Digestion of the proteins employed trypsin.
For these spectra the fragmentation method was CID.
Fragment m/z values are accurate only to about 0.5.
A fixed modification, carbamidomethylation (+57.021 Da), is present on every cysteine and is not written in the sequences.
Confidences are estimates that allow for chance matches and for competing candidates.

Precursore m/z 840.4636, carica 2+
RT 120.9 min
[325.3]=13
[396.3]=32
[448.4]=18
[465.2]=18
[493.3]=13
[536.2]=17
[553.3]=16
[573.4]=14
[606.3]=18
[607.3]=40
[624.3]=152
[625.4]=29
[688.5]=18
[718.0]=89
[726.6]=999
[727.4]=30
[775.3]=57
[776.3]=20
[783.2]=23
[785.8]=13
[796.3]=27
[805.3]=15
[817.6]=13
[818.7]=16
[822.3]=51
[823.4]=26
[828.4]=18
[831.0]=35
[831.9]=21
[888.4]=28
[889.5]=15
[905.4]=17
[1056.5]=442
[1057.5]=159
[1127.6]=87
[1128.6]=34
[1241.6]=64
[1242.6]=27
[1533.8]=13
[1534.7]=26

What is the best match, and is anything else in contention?
DLPLNAPALSDVEVVK - 99%

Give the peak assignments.
726.6 [y14++], 1056.5 [y10], 1057.5 [y10 M+1], 624.3 [b6], 1127.6 [y11], 1241.6 [y12], 607.3 [b6-NH3], 1128.6 [y11 M+1], 625.4 [b6 M+1], 1242.6 [y12 M+1], 783.2 [y15++], 536.2 [b5-NH3], 573.4 [y5], 1533.8 [b15]